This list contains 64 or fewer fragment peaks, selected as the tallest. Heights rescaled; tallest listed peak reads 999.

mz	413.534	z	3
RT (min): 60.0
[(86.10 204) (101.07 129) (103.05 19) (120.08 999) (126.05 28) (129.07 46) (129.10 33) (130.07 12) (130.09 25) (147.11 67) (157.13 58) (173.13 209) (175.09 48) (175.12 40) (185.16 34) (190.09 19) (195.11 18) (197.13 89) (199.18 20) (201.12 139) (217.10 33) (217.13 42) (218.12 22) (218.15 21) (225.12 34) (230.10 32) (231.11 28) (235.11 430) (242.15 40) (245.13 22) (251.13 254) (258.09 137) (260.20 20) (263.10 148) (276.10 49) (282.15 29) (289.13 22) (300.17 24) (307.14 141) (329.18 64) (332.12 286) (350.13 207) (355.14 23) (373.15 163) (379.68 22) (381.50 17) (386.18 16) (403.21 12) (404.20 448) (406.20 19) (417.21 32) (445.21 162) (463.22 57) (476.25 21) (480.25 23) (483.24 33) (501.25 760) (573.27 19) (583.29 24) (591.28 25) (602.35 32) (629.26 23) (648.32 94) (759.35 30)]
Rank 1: DFSLQFPPC[+57.0215]K
Reliability: secure, 99%
Other candidates: -
PTMs: carbamidomethylation on C9
Elemental formula: C57H83N13O16S
Theoretical neutral mass: 1237.5801 Da
Explained intensity: 83%
Backbone bonds with an ion: 8 of 9
From protein: Uncharacterized protein (PSYICH_LOCUS2975, A0A9P0CKX7)
Organism: Psylliodes chrysocephalus
Order taken from the database: D1-F2
Marked peaks: 147.11 y(1) +K | 307.14 y(2) +C[+57.0215] | 404.20 y(3) +P | 501.25 y(4) +P | 251.13 y(4)^2 | 648.32 y(5) +F | 263.10 b(2) +DF | 350.13 b(3) +S | 463.22 b(4) +L | 591.28 b(5) +Q | 129.10 y(1)-18 | 130.09 y(1)-17 | 289.13 y(2)-18 | 483.24 y(4)-18 | 759.35 y(6)-17 | 332.12 b(3)-18 | 445.21 b(4)-18 | 235.11 a(2) | 173.13 int SL-28 | 195.11 int PP | 201.12 int SL | 217.13 int FP-28 | 230.10 int PC[+57.0215]-28 | 242.15 int LQ | 245.13 int FP | 258.09 int PC[+57.0215] | 329.18 int SLQ | 355.14 int PPC[+57.0215] | 476.25 int FSLQ | 86.10 imm L/I | 101.07 imm Q | 120.08 imm F

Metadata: Species of origin: Psylliodes chrysocephalus. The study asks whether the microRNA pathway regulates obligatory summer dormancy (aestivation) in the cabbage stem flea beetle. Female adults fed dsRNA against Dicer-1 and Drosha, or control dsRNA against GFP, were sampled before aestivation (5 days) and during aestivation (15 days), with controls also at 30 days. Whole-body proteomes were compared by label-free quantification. Sample details: material: whole body, adult females (pool of 4). The protein sample was treated with trypsin for digestion. Measured on Q Exactive (HCD).